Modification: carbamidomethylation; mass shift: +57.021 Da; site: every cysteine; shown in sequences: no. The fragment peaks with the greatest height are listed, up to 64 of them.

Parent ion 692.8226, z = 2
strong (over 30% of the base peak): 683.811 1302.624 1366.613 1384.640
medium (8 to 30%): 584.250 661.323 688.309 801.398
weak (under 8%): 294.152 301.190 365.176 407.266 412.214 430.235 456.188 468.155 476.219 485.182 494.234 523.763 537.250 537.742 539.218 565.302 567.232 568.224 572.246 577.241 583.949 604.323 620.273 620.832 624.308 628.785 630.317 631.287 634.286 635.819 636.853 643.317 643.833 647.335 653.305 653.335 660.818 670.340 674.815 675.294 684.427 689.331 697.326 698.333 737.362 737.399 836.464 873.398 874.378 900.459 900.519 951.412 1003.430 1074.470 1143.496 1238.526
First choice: QLY(ph)VLGHEAM(ox)K (prob. 0.99)
Monoisotopic mass: 1383.6258 Da
Error: +3.5 ppm
From protein: Ubiquitin-like modifier-activating enzyme 1 (UBA1, P22314)
Precursor neutral mass: 1383.631 Da
Order taken from the database: E8-A9
Peak labels: 1384.640 (precursor), 683.811 (precursor-H2O²⁺), 688.309 (y6), 584.250 (b4), 801.398 (y7), 661.323 (precursor-CH4SO²⁺ iso1), 660.818 (precursor-CH4SO²⁺), 456.188 (LY(ph)V internal), 567.232 (b4-NH3), 1074.470 (b9-NH3), 836.464 (y8-CH4SO), 628.785 (y10²⁺), 624.308 (y6-CH4SO), 1143.496 (y9), 900.459 (y8), 631.287 (y5), 643.833 (precursor-H3PO4²⁺), 485.182 (b3), 1003.430 (b8-NH3), 572.246 (y9²⁺), 874.378 (b7-NH3), 737.399 (y7-CH4SO), 537.742 (b9-NH3²⁺), 537.250 (b9-H2O²⁺), 476.219 (y4-H2O), 620.273 (y10-NH3²⁺), 468.155 (b3-NH3), 1238.526 (b10), 294.152 (y2), 873.398 (b7-H2O), 697.326 (b5), 494.234 (y4)

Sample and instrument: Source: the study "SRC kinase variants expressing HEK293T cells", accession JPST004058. Species: Homo sapiens. Sample conditions: strain: HEK293T; material: cell lysate; extract: TiO2 phosphopeptide enrichment. Protein cleavage by trypsin.